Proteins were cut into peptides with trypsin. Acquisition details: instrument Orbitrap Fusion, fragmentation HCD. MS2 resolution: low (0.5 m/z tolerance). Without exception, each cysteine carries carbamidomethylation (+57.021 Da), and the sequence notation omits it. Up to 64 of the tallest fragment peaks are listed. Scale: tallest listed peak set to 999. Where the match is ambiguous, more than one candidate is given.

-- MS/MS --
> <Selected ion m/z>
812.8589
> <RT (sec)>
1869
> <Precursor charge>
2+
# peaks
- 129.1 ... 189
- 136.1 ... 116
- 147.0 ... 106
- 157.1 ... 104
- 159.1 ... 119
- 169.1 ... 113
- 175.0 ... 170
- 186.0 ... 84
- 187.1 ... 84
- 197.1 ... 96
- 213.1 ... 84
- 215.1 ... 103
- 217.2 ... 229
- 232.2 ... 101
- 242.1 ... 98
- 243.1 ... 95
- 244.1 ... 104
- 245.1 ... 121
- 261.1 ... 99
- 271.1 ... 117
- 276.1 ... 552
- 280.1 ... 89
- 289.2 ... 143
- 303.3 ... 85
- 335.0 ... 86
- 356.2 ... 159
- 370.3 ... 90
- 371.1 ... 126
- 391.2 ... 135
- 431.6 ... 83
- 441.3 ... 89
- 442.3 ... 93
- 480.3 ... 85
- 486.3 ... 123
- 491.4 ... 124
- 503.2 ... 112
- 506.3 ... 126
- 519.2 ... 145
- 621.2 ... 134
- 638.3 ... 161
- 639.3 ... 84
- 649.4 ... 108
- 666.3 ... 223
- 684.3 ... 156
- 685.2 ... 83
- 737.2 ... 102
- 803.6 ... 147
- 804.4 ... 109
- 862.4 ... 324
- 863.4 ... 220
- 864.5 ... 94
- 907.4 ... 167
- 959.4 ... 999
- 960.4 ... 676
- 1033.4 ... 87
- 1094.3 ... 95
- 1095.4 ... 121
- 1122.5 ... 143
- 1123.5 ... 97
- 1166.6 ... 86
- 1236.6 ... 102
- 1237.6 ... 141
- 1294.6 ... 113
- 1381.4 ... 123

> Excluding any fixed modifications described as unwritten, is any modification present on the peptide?
Modifications to report: none.

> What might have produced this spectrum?
1. FPSGNYPPCVDDTR - 99%

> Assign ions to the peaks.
{"959.4": "y8", "960.4": "y8 13C", "276.1": "y2", "862.4": "y7", "217.2": "a2", "666.3": "b6", "863.4": "y7 13C", "175.0": "y1", "638.3": "a6", "1122.5": "y9", "391.2": "y3", "506.3": "y4", "371.1": "b4-H2O", "245.1": "b2", "136.1": "Imm-Y", "503.2": "b5", "157.1": "y1-H2O", "1236.6": "y10", "1123.5": "y9 13C", "480.3": "y8^2+"}